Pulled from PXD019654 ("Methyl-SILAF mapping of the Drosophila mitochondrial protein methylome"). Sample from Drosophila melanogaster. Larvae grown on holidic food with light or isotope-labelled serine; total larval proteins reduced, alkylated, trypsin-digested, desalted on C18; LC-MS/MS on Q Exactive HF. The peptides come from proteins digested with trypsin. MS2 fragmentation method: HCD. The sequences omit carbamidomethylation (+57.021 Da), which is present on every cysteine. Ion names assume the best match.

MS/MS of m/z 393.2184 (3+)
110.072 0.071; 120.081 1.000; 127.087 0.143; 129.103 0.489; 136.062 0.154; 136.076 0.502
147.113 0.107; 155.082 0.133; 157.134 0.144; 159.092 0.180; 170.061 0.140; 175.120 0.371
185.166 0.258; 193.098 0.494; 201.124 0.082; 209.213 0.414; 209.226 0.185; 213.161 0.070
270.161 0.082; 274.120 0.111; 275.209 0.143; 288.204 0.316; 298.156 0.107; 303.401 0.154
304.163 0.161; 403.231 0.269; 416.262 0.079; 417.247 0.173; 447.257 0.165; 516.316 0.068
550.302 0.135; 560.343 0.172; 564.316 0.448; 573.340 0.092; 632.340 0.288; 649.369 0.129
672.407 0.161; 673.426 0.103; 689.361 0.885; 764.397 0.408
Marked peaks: 175.120 (y1), 304.163 (y2), 403.231 (y3), 550.302 (y4), 649.369 (y5), 764.397 (y6), 632.340 (y5-NH3), 120.081 (Imm-F), 159.092 (Imm-W)
Potential peptides:
* VWKDVFVER	99%
Modifications: none
Chemical formula: C56H84N14O14
Mass error: +3.6 ppm
Share of listed intensity explained: 31%
Cleavages seen: 6 of 8
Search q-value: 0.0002
From protein: 2-methoxy-6-polyprenyl-1,4-benzoquinol methylase, mitochondrial (Coq5, Q9VYF8)
Species: Drosophila melanogaster
Residues the ladder does not order: V1-K3